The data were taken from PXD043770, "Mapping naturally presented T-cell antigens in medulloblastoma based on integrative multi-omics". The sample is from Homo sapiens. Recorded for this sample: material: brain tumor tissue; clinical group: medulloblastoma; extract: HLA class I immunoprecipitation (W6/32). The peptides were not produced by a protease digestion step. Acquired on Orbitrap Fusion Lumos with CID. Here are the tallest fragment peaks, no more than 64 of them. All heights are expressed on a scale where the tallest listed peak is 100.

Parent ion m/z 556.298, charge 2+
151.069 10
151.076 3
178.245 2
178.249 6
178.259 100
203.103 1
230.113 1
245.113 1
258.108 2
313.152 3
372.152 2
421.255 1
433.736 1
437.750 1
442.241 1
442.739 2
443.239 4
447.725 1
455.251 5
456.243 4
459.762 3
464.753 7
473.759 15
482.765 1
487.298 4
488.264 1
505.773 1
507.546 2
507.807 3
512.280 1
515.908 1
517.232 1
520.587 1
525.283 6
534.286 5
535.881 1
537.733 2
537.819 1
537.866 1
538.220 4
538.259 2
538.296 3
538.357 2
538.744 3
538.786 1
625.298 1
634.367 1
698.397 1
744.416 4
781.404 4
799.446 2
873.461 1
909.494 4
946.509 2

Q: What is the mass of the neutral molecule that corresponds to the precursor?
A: Taking the proton mass 1.00728 off the m/z and then multiplying by 2 gives 1110.581 Da.

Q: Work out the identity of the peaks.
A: [(313.152, "y_2 +FF"), (625.298, "y_5 +PNT"), (781.404, "y_6 +R"), (909.494, "y_7 +K"), (455.251, "y_7^2+"), (505.773, "y_8^2+ +T"), (203.103, "b_2 +TT"), (487.298, "b_4 +KR"), (698.397, "b_6 +PN"), (799.446, "b_7 +T"), (946.509, "b_8 +F"), (473.759, "b_8^2+"), (464.753, "b_8-18^2+")]

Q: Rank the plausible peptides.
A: TTKRPNTFF (0.99)

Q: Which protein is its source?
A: Large ribosomal subunit protein eL20 (RPL18A, Q02543), residues 168 to 176.

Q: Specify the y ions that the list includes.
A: y2, y5, y6, y7 and y8.

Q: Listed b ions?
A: b2, b4, b6, b7 and b8.